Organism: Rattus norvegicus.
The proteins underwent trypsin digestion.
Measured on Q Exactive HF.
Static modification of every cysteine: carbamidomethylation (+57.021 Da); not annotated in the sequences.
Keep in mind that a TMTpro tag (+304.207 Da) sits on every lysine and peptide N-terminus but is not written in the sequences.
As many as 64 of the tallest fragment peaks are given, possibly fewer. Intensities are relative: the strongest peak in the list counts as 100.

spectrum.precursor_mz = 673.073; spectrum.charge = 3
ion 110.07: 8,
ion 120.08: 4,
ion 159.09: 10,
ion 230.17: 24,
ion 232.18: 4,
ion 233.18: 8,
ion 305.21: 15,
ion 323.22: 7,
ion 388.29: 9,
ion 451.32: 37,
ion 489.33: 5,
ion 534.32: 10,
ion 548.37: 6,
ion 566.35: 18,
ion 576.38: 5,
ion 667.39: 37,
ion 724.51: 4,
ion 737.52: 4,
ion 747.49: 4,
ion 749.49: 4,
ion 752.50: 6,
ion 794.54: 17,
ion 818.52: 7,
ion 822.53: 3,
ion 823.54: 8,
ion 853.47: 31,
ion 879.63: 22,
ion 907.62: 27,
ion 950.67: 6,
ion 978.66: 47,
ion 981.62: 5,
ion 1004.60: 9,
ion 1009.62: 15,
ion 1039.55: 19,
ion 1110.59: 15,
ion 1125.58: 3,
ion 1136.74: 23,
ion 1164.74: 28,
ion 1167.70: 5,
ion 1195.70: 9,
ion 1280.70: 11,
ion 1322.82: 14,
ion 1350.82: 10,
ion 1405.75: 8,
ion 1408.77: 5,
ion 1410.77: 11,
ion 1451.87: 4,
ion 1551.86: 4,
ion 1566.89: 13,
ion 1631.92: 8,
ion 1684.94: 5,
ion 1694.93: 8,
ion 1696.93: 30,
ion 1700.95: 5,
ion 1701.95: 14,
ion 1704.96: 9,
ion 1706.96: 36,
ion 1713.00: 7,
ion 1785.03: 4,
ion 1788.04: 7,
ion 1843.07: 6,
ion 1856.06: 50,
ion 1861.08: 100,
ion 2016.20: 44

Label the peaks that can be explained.
  451.32 y1 +K
  566.35 y2 +D
  667.39 y3 +T
  853.47 y4 +W
  1039.55 y5 +W
  1110.59 y6 +A
  1280.70 y8 +GI
  737.52 b1 +K
  794.54 b2 +G
  907.62 b3 +I
  978.66 b4 +A
  1164.74 b5 +W
  1350.82 b6 +W
  1451.87 b7 +T
  1566.89 b8 +D
  879.63 a3
  950.67 a4
  1136.74 a5
  1322.82 a6
  159.09 immonium W
  305.21 intact tag

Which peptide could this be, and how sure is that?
{"KGIAWWTDK": 0.99}

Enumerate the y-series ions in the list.
y1, y2, y3, y4, y5, y6 and y8.